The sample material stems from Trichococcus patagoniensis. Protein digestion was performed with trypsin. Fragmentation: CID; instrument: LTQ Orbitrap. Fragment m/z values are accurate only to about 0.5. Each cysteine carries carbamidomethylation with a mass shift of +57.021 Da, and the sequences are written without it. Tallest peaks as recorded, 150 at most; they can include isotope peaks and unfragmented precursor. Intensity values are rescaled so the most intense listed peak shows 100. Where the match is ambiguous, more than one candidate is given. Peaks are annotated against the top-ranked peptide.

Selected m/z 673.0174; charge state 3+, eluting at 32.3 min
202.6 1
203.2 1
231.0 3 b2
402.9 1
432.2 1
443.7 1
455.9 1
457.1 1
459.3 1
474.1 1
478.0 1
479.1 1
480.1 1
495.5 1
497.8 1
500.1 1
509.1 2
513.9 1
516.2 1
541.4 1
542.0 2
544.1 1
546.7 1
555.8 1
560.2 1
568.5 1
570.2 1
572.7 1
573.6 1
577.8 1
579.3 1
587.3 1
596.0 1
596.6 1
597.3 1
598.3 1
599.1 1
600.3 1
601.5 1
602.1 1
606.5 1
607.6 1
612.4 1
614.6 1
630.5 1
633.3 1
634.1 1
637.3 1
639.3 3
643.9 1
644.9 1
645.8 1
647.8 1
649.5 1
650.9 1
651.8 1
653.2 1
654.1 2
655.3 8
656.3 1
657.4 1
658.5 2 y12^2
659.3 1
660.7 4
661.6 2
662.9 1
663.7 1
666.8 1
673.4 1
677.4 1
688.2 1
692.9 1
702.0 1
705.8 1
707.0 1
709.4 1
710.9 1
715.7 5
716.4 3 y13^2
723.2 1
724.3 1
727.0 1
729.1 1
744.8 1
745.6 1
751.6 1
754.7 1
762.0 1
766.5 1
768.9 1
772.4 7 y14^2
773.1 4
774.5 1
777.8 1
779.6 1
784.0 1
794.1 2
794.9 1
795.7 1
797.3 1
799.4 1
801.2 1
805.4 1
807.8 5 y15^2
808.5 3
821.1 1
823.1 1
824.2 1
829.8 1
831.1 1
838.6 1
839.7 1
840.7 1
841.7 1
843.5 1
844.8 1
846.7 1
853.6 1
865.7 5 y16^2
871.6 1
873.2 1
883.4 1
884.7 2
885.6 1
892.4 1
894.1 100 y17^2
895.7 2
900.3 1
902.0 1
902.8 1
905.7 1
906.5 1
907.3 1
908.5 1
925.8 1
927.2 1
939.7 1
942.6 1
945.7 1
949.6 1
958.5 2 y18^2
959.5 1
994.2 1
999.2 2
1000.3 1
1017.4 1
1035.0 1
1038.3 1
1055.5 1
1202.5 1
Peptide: TEGDAIDLSHALAYTSPKK, confident, 99%
Modified residues: none | Calculated monoisotopic mass: 2016.0164 Da | Precursor mass error: +6.9 ppm | Share of listed intensity explained: 48% | Cleavages seen: 7 of 18 | Protein's organism: Trichococcus patagoniensis | Neutral mass: 2016.030 Da | Order taken from the database: L8-K19